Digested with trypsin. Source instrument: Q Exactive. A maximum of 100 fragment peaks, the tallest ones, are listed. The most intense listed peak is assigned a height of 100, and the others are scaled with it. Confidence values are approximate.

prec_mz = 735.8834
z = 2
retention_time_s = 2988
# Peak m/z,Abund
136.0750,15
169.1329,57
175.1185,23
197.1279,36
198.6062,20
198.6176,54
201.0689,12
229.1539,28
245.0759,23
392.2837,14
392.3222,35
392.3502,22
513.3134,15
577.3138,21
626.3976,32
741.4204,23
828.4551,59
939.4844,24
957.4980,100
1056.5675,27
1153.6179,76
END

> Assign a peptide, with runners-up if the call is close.
MSVPVESDIAPVAR (almost certain)

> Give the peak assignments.
mz,ion
169.1329,VP-28 internal
175.1185,y1
197.1279,VP internal
201.0689,b2-18
513.3134,y5
577.3138,y11(2+)
626.3976,y6
741.4204,y7
828.4551,y8
939.4844,y9-18
957.4980,y9
1056.5675,y10
1153.6179,y11

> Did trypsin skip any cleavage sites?
No missed sites.